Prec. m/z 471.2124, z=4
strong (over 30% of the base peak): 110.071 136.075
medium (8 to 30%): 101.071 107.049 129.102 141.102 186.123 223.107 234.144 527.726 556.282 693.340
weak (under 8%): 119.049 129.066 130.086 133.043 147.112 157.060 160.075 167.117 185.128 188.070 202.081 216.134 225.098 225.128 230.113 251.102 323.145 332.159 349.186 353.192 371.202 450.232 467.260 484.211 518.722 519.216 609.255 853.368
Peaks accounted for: 147.112 [y1] | 234.144 [y2] | 371.202 [y3] | 556.282 [y5] | 693.340 [y6] | 853.368 [y7] | 484.211 [y8^2+] | 323.145 [y8^3+] | 527.726 [y9^2+] | 609.255 [y10^2+] | 186.123 [b1] | 349.186 [b2] | 450.232 [b3] | 129.102 [y1-H2O] | 130.086 [y1-NH3] | 216.134 [y2-H2O] | 353.192 [y3-H2O] | 518.722 [y9-H2O^2+] | 519.216 [y9-NH3^2+] | 332.159 [b2-NH3] | 202.081 [internal SN] | 223.107 [internal SY-CO] | 225.098 [internal HS] | 230.113 [internal TQ] | 251.102 [internal SY] | 101.071 [imm(Q)] | 110.071 [imm(H)] | 133.043 [imm(C(cam))] | 136.075 [imm(Y)]
Shortlist:
- [Carbamidomethyl]-KYTQSYSNC[Carbamidomethyl]HGQHSK - 80%
- K[Carbamidomethyl]YTQSYSNC[Carbamidomethyl]HGQHSK - 10%

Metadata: The sample under study is from Rattus norvegicus. Sample conditions: method: nanoLC-MS/MS, data-dependent acquisition, label-free. Digestion enzyme: trypsin.